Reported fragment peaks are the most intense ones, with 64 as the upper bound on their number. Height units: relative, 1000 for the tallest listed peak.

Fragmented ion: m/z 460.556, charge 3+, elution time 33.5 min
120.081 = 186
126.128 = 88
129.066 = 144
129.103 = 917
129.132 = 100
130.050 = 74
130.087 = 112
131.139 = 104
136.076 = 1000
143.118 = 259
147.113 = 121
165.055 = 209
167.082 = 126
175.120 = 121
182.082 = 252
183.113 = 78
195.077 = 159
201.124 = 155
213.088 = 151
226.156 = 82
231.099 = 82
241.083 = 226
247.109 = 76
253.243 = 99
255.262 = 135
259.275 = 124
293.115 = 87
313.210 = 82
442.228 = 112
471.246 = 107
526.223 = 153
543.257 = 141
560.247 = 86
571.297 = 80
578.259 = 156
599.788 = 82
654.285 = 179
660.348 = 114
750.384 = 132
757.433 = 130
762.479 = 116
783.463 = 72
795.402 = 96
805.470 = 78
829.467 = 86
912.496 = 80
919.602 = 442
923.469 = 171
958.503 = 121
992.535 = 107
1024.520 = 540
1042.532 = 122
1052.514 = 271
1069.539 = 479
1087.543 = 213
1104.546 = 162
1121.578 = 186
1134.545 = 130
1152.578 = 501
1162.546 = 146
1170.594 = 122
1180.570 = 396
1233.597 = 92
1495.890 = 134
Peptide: EEERQLREQY (90%)
Modifications: none; Elemental formula: C57H90N18O22; Intensity explained: 33%; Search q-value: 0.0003; Protein match: Poly(A)-specific ribonuclease PARN (PARN, O95453); Protein positions: 137-146; Species: Homo sapiens
Matched peaks: imm. Y at 136.08, y1 at 182.08, a2 at 231.10, b2-H2O at 241.08, y2-NH3 at 293.12, b7^2 at 471.25, b4-H2O at 526.22, int EERQ at 543.26, y4-NH3 at 578.26, b9^2 at 599.79, b5-H2O at 654.29, b7-H2O at 923.47, y7 at 992.54, b8-H2O at 1052.51, y8-NH3 at 1104.55, y8 at 1121.58, b9-H2O at 1180.57, y9-NH3 at 1233.60

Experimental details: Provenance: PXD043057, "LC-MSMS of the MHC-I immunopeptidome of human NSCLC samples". The sample comes from Homo sapiens. Experimental condition: material: lung tumor tissue; clinical group: non-small cell lung carcinoma; extract: MHC class I immunoprecipitation (W6/32), eluted peptides. Measurement was carried out with no protease digestion. Measurements were performed with orbitrap as the instrument.